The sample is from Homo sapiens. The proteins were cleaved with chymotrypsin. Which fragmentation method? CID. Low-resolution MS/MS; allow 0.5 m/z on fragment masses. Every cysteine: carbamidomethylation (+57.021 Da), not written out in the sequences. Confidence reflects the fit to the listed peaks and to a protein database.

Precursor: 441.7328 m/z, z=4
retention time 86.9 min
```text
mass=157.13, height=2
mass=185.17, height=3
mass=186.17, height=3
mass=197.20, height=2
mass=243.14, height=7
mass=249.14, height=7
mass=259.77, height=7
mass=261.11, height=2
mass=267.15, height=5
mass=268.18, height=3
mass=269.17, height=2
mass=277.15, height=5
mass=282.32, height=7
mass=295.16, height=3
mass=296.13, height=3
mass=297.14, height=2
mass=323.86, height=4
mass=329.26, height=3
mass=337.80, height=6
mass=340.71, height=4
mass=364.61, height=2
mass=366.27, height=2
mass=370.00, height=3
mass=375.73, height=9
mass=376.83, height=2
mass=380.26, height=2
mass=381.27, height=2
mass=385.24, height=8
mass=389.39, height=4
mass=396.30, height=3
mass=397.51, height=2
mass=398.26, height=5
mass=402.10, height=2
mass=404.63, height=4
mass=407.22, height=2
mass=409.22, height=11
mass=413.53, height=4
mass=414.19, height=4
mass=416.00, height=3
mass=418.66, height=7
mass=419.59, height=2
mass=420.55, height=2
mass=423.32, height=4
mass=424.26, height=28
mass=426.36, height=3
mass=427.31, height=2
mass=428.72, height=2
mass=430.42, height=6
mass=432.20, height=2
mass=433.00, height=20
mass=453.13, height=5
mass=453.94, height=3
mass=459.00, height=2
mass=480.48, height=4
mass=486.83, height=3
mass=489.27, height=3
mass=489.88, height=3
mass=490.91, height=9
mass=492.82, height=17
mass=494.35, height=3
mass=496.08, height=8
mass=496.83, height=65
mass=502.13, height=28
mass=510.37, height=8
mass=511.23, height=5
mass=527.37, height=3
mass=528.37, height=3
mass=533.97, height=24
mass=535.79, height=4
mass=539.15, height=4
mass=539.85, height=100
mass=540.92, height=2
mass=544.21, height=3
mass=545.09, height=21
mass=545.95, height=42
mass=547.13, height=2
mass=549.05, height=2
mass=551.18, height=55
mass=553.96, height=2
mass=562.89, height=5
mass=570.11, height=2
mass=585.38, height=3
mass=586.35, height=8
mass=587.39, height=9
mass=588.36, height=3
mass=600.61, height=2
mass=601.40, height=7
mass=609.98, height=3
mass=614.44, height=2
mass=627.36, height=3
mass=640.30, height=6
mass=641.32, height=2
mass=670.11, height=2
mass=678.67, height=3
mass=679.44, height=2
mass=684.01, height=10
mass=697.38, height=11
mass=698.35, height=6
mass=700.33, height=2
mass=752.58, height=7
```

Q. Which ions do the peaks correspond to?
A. 261.11: y2 | 398.26: y3 | 640.30: y5 | 545.95: y9(2+) | 496.83: y12(3+) | 539.85: y13(3+) | 277.15: b2 | 433.00: b3 | 375.73: b9(3+) | 684.01: b11(2+) | 502.13: b12(3+) | 545.09: b13(3+) | 641.32: y5 isotope

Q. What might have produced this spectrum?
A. {"FERLQAIEHELHEL": "99%"}

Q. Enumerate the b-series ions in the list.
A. b2, b3, b9, b11, b12 and b13.

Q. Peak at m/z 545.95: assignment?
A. mz=545.95; ion=y9(2+); description=the last 9 residues (AIEHELHEL), charge 2+

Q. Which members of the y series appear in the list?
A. y2, y3, y5, y9, y12 and y13.